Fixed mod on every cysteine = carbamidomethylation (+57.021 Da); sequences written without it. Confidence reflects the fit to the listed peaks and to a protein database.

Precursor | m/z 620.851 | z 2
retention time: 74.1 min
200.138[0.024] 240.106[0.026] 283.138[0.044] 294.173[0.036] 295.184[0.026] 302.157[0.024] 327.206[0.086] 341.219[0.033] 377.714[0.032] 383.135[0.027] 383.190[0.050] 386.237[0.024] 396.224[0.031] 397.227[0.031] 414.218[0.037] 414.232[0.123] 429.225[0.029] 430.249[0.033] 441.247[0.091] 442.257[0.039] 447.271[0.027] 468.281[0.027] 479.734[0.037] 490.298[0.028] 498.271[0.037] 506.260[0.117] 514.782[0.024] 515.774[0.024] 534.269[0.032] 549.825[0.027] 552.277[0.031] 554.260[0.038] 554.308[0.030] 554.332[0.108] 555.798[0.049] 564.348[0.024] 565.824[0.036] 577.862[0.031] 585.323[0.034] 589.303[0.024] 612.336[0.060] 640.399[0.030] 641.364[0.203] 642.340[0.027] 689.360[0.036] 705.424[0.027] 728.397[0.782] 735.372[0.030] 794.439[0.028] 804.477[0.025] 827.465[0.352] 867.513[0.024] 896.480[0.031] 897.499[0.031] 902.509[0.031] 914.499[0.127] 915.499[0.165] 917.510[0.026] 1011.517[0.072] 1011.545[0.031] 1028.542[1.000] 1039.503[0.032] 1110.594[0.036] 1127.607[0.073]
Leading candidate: LVNSVSSLFFK
Estimated probability: 99%
Modified residues: none
Formula: C59H93N13O16
Share of listed intensity explained: 69%
Cleavages seen: 8 of 10
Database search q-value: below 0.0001
Annotated peaks: b3 327.206 | a4 386.237 | b4-H2O 396.224 | b4 414.232 | y3 441.247 | y9-NH3++ 506.260 | y9++ 514.782 | y4 554.332 | y10-NH3++ 555.798 | parent-NH3++ 612.336 | y5 641.364 | y6 728.397 | y7 827.465 | y8-H2O 896.480 | y8 914.499 | y9-NH3 1011.517 | y9 1028.542 | y10-NH3 1110.594 | y10 1127.607

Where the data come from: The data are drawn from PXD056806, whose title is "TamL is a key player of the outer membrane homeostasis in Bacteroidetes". Origin (species): Flavobacterium johnsoniae. The sample: medium: CYE medium. Cleavage enzyme: trypsin. The instrument was timsTOF Pro.